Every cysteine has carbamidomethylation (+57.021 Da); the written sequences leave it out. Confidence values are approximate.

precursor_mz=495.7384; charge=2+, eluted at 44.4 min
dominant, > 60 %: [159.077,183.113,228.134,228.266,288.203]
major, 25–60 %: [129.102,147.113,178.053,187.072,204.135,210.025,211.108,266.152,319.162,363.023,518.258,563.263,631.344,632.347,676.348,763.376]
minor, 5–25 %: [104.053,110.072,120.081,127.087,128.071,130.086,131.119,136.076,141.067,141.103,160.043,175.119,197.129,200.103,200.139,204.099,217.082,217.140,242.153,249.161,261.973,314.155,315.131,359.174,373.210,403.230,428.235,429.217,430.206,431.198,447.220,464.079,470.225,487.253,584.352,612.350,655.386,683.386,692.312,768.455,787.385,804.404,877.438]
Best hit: DAQICDLR
Assignment confidence: 0.99
Modified residues: only the fixed ones | Theoretical neutral mass: 989.4600 Da | Mass error: +2.2 ppm | Share of listed intensity explained: 22% | Bond coverage: 6 of 7 | Measured neutral mass: 989.462 Da
Interpreted peaks:
* 159.077 = a2
* 175.119 = y1
* 187.072 = b2
* 288.203 = y2
* 315.131 = b3
* 403.230 = y3
* 429.217 = y7-H2O²⁺
* 563.263 = y4
* 676.348 = y5
* 787.385 = y6-NH3
* 804.404 = y6
Probable co-eluting peptide: LNMLAQDGK/2 at m/z 495.26, with y1 147.113, y2 204.135, b2 228.134, y3 319.162, b3 359.174, y4 447.220, y5 518.258, y6 631.344

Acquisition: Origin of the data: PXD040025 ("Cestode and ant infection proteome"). Species of origin: Temnothorax nylanderi. The sample was digested using trypsin. Which instrument and fragmentation? Q Exactive HF and HCD.